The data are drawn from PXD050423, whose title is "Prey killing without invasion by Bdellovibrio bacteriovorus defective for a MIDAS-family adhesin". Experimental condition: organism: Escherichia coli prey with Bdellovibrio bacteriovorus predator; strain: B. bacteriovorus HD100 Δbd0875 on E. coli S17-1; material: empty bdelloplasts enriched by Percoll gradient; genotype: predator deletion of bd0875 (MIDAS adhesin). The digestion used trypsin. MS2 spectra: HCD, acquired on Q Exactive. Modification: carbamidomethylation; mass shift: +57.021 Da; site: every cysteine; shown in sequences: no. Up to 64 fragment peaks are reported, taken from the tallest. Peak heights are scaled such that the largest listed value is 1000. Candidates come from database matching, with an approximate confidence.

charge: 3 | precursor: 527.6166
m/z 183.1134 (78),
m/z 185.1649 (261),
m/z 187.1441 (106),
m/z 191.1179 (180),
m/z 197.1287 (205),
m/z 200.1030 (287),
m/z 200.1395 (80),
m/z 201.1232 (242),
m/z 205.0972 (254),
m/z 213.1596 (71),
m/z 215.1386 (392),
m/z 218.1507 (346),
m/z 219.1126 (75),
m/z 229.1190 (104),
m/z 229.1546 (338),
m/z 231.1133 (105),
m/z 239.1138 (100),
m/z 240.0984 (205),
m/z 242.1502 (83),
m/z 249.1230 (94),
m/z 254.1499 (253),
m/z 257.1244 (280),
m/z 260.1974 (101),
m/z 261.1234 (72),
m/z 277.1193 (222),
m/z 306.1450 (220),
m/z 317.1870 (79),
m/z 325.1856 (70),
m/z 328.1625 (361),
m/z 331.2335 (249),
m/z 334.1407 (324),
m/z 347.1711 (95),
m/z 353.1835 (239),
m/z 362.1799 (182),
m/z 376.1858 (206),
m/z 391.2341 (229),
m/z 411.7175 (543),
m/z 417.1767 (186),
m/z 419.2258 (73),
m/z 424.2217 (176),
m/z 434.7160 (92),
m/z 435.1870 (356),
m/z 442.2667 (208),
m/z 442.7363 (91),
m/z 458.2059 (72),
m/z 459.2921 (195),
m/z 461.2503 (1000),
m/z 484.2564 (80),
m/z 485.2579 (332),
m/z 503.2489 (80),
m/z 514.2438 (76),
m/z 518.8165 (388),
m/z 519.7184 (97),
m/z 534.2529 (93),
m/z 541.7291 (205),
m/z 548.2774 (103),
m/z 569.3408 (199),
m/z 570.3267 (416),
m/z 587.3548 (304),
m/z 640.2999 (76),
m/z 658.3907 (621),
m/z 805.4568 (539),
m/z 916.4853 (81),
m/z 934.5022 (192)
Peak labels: 187.1441 (a2) | 197.1287 (b2-H2O) | 200.1395 (y2-H2O) | 201.1232 (y2-NH3) | 215.1386 (b2) | 218.1507 (y2) | 254.1499 (b3-H2O) | 306.1450 (int(TGF)) | 328.1625 (int(AQQ)) | 331.2335 (y3) | 334.1407 (int(GFE)) | 347.1711 (int(FAQ)) | 376.1858 (int(FEV)) | 391.2341 (a4) | 419.2258 (b4) | 435.1870 (int(TGFE)) | 442.2667 (y4-NH3) | 459.2921 (y4) | 548.2774 (b5) | 570.3267 (y5-NH3) | 587.3548 (y5) | 658.3907 (y6) | 805.4568 (y7) | 916.4853 (y8-H2O) | 934.5022 (y8)
Rank 1: LTGFEVEFAQQLAK (0.99)
Mods: none
Formula: C73H113N17O22
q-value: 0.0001
Observed mass: 1579.828 Da
Order not shown by the fragments: L1-T2, G3-F4, A13-K14